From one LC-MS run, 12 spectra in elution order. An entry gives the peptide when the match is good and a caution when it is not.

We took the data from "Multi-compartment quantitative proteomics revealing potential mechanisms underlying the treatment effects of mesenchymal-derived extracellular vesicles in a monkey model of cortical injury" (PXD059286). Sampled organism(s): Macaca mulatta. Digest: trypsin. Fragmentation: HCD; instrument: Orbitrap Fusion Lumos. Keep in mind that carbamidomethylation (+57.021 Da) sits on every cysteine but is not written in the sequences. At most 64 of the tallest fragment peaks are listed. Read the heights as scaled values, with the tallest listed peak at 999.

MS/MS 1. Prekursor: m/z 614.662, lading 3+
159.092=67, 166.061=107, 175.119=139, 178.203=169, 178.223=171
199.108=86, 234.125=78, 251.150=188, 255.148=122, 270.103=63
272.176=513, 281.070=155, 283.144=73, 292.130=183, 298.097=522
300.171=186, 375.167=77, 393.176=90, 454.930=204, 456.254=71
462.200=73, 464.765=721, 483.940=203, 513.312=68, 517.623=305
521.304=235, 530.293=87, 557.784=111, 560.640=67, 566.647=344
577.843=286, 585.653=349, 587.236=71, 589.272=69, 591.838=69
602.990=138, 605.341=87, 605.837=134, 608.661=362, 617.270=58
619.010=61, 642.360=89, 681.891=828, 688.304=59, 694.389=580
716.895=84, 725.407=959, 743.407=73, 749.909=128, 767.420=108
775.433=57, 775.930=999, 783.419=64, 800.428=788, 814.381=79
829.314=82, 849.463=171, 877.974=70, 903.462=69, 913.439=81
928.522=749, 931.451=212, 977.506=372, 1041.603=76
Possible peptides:
* SGFTSHALQLNNRQIR	75%
Ions assigned: 175.119 -> y1; 292.130 -> b3; 375.167 -> b4-H2O; 393.176 -> b4; 462.200 -> b5-H2O; 517.623 -> y13^3+; 521.304 -> y8^2+; 566.647 -> y14^3+; 577.843 -> y9^2+; 585.653 -> y15^3+; 589.272 -> a6; 608.661 -> precursor-H2O^3+; 617.270 -> b6; 681.891 -> y11^2+; 688.304 -> b7; 716.895 -> y12-NH3^2+; 725.407 -> y12^2+; 767.420 -> y13-NH3^2+; 775.930 -> y13^2+; 783.419 -> y6-NH3; 849.463 -> y14^2+; 877.974 -> y15^2+; 1041.603 -> y8

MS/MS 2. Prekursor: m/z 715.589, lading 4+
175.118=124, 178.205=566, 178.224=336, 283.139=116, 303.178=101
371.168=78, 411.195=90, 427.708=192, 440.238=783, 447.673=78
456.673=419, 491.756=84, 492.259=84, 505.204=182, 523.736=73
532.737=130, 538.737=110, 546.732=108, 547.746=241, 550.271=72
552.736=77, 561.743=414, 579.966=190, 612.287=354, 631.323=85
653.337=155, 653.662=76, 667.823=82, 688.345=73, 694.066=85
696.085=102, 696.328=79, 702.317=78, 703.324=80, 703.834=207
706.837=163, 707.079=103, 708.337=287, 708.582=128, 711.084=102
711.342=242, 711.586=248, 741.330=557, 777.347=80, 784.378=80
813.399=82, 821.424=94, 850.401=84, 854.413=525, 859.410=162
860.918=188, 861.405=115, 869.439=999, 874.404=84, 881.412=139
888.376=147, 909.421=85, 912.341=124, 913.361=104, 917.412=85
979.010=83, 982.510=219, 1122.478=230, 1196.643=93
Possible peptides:
* SGQSEDRQPLPGQQMTLKIEGDHGAR, carrying an aluminium ion in place of three protons (+23.958 Da) at an undetermined site	40%
Ions assigned: 175.118 -> y1; 283.139 -> int. PGQ; 303.178 -> y3; 371.168 -> y7^2+; 427.708 -> y8^2+; 440.238 -> y4; 447.673 -> b8-H2O^2+; 456.673 -> b8^2+; 491.756 -> y9^2+; 492.259 -> y9^2+ 13C; 505.204 -> b9^2+; 552.736 -> b10-H2O^2+; 561.743 -> b10^2+; 579.966 -> y16^3+; 612.287 -> y6; 711.084 -> precursor-H2O^4+; 711.342 -> precursor-NH3^4+; 711.586 -> precursor-NH3^4+ 13C; 741.330 -> y7; 854.413 -> y8; 869.439 -> y16^2+; 912.341 -> b8; 982.510 -> y9; 1122.478 -> b10; 1196.643 -> y11

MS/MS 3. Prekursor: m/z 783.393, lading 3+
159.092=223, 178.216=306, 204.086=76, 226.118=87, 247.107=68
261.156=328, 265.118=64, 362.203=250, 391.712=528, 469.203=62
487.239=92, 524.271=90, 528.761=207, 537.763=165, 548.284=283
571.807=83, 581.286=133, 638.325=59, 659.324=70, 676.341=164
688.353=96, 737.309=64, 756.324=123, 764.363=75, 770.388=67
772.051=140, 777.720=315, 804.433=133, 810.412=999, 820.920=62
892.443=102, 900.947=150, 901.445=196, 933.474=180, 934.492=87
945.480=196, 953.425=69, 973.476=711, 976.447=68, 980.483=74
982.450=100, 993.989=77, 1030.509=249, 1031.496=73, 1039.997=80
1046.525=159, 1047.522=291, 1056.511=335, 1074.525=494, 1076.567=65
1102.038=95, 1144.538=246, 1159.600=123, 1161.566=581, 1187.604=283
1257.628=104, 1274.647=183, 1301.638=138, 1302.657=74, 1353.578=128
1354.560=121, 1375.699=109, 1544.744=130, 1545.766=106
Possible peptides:
* LRTEGD(-18.01)GVYTLNNEKQWTNK	45%
* LRT(-18.01)EGDGVYTLNNEKQWTNK	30%
* LRTE(-18.01)GDGVYTLNNEKQWTNK	15%
Ions assigned for the leading candidate: 159.092 -> imm W; 247.107 -> int. YT-H2O; 261.156 -> y2; 265.118 -> int. YT; 362.203 -> y3; 487.239 -> b9^2+; 524.271 -> y8^2+; 528.761 -> b10-H2O^2+; 537.763 -> b10^2+; 548.284 -> y4; 581.286 -> y9^2+; 659.324 -> y5-NH3; 676.341 -> y5; 688.353 -> y11^2+; 764.363 -> b14-NH3^2+; 777.720 -> precursor-NH3^3+; 804.433 -> y6; 810.412 -> b8; 892.443 -> b16-NH3^2+; 900.947 -> b16^2+; 901.445 -> b16^2+ 13C; 933.474 -> y7; 945.480 -> a9; 973.476 -> b9; 993.989 -> b17^2+; 1039.997 -> y18^2+; 1046.525 -> a10; 1047.522 -> y8; 1056.511 -> b10-H2O; 1074.525 -> b10; 1144.538 -> y9-NH3; 1161.566 -> y9; 1187.604 -> b11; 1257.628 -> y10-NH3; 1274.647 -> y10; 1301.638 -> b12; 1375.699 -> y11; 1544.744 -> b14

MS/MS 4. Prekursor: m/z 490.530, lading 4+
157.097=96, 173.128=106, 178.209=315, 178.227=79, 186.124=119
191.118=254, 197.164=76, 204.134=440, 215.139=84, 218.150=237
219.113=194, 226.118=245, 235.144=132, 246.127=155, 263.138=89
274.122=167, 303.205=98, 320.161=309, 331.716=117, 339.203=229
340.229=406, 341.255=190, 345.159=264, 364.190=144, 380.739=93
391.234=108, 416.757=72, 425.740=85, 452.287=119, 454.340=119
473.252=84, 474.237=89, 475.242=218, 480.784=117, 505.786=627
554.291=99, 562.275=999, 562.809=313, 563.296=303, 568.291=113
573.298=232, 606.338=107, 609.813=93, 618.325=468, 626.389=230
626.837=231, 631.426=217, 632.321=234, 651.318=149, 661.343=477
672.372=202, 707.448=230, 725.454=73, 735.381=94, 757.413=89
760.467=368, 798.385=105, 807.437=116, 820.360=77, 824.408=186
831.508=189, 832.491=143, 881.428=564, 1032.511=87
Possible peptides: unknown

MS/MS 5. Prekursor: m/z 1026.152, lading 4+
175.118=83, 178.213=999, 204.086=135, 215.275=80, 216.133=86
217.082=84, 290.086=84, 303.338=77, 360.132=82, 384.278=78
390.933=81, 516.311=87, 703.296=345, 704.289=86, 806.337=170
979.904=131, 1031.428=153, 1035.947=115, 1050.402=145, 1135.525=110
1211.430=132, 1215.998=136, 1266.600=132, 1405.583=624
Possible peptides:
* SKSCEDVDECSENM(+15.99)CAQLCVNYPGGYTCYCDGKK via the M+1 peak	60%
Ions assigned: 216.133 -> b2; 360.132 -> int. CAQ; 703.296 -> y12^2+; 806.337 -> b7; 1031.428 -> y8; 1050.402 -> b9; 1405.583 -> y12

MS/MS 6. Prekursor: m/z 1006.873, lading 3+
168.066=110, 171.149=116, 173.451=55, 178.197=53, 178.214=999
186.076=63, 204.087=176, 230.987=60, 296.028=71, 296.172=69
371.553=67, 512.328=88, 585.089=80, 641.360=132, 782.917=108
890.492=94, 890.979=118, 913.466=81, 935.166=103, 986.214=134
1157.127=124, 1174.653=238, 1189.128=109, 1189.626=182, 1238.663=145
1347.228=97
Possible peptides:
* VVQGKEPAHLMSLFGGKPM(+15.99)IIYKGGTSR via the M+1 peak	55%
* VVQGKEPAHLMSLFGGKP(+15.99)MIIYKGGTSR via the M+1 peak	5%
Ions assigned for the leading candidate: 171.149 -> a2; 512.328 -> b5; 641.360 -> b6; 890.492 -> b17^2+; 1189.128 -> y22^2+; 1189.626 -> y22^2+ 13C; 1238.663 -> y11

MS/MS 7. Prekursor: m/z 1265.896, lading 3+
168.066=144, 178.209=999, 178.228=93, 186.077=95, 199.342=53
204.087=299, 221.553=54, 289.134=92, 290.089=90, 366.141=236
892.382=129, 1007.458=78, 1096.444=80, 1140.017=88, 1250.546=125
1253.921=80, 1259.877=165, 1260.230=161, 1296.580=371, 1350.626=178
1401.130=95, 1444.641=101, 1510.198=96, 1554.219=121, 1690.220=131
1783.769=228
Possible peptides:
* KCQSWSSMTPHWHEKTPENFPNAGLTMNYCR via the M+1 peak	60%
Ions assigned: 289.134 -> b2; 892.382 -> y15^2+; 1096.444 -> b9; 1140.017 -> y19^2+; 1259.877 -> precursor-NH3^3+; 1296.580 -> y11; 1783.769 -> y15

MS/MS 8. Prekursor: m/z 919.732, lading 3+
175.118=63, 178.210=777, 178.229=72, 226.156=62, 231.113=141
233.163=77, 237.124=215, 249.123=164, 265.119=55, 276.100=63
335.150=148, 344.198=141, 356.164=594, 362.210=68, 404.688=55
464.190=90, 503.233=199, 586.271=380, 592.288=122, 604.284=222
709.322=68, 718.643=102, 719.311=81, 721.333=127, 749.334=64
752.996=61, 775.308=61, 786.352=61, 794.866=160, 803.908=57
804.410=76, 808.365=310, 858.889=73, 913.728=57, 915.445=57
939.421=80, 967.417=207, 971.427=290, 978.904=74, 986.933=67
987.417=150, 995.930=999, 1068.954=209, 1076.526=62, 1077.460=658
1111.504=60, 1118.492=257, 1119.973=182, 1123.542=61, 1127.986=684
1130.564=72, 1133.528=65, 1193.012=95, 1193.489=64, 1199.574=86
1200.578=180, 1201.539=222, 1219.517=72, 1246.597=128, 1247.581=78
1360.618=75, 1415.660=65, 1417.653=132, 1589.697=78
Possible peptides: no confident match

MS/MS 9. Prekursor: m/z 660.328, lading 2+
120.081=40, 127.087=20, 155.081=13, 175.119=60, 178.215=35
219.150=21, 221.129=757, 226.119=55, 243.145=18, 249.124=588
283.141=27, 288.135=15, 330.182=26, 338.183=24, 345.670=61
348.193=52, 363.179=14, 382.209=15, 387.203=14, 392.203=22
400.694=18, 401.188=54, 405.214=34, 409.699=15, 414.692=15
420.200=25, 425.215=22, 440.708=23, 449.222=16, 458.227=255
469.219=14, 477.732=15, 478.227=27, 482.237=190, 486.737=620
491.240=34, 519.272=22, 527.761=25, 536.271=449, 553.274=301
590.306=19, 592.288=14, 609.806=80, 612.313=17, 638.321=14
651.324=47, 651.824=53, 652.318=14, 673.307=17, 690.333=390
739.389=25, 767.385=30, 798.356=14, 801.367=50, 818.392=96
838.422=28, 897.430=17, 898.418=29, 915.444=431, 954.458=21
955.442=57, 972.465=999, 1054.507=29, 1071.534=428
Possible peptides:
* TFVGPQHAGSYR	99%
Ions assigned: 120.081 -> imm F; 127.087 -> int. GP-CO; 155.081 -> int. GP; 175.119 -> y1; 221.129 -> a2; 226.119 -> int. PQ; 249.124 -> b2; 283.141 -> int. GPQ; 330.182 -> b3-H2O; 338.183 -> y2; 345.670 -> y6^2+; 348.193 -> b3; 363.179 -> int. PQH; 382.209 -> int. VGPQ; 387.203 -> b4-H2O; 400.694 -> y7-H2O^2+; 401.188 -> y7-NH3^2+; 405.214 -> b4; 409.699 -> y7^2+; 420.200 -> int. GPQH; 425.215 -> y3; 449.222 -> y8-H2O^2+; 458.227 -> y8^2+; 477.732 -> y9-H2O^2+; 478.227 -> y9-NH3^2+; 482.237 -> y4; 486.737 -> y9^2+; 491.240 -> int. PQHAG; 527.761 -> y10-NH3^2+; 536.271 -> y10^2+; 553.274 -> y5; 609.806 -> y11^2+; 612.313 -> b6-H2O; 651.324 -> precursor-H2O^2+; 651.824 -> precursor-H2O^2+ 13C; 673.307 -> y6-NH3; 690.333 -> y6; 739.389 -> a7; 767.385 -> b7; 801.367 -> y7-NH3; 818.392 -> y7; 838.422 -> b8; 897.430 -> y8-H2O; 898.418 -> y8-NH3; 915.444 -> y8; 954.458 -> y9-H2O; 955.442 -> y9-NH3; 972.465 -> y9; 1054.507 -> y10-NH3; 1071.534 -> y10

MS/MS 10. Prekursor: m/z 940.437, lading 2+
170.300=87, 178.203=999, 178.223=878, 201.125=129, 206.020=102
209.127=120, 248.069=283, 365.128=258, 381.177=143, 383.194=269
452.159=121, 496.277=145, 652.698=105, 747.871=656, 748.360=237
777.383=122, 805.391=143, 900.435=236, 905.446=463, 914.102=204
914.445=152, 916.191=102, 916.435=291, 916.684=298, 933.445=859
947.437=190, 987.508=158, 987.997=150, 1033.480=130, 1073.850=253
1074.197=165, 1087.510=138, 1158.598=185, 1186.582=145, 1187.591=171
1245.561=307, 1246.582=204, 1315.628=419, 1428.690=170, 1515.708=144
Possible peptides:
* RLDYQEGAPGVEISCW	90%
Ions assigned: 365.128 -> y2; 383.194 -> int. PGVE; 452.159 -> y3; 496.277 -> int. PGVEI; 805.391 -> b6; 905.446 -> a8; 933.445 -> b8; 947.437 -> y8; 1087.510 -> b10; 1158.598 -> a11; 1186.582 -> b11; 1187.591 -> b11 13C; 1315.628 -> b12; 1428.690 -> b13

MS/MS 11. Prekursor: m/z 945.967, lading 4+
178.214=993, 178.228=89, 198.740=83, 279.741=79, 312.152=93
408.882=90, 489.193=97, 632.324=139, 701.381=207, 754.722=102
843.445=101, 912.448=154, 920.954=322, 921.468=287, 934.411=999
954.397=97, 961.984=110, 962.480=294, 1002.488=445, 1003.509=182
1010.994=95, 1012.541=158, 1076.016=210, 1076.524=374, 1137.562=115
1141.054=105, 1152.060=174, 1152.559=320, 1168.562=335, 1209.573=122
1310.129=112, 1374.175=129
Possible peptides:
* IEGSSKVPVDPATYGQFYGGDSYIILYNYRHGGR via the M+1 peak	60%
Ions assigned: 312.152 -> int. PVD; 632.324 -> b13-H2O^2+; 701.381 -> b7; 912.448 -> y16-NH3^2+; 920.954 -> y16^2+; 1002.488 -> y17^2+; 1012.541 -> b10; 1076.016 -> y18^2+; 1076.524 -> y18^2+ 13C; 1168.562 -> y20^2+

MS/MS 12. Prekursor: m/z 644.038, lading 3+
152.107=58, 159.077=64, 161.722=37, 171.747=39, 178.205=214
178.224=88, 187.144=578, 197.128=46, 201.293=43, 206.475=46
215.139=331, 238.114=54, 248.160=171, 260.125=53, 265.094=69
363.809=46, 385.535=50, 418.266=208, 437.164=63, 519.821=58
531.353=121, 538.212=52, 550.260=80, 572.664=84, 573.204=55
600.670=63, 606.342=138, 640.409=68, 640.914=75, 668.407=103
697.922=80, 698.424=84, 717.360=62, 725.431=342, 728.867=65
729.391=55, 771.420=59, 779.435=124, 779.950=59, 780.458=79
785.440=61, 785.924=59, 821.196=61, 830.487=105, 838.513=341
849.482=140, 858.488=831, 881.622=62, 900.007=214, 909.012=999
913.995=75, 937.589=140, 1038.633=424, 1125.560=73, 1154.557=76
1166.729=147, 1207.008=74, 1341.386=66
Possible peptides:
* ITGTYDLKTVLGHLGITK	99%
Ions assigned: 159.077 -> int. TG; 187.144 -> a2; 197.128 -> b2-H2O; 215.139 -> b2; 248.160 -> y2; 260.125 -> int. TGT; 418.266 -> y4; 437.164 -> int. GTYD; 519.821 -> y10^2+; 531.353 -> y5; 572.664 -> y16^3+; 606.342 -> y17^3+; 640.409 -> y12^2+; 640.914 -> y12^2+ 13C; 668.407 -> y6; 697.922 -> y13^2+; 698.424 -> y13^2+ 13C; 725.431 -> y7; 785.440 -> b15^2+; 838.513 -> y8; 849.482 -> y16-H2O^2+; 858.488 -> y16^2+; 900.007 -> y17-H2O^2+; 909.012 -> y17^2+; 937.589 -> y9; 1038.633 -> y10; 1166.729 -> y11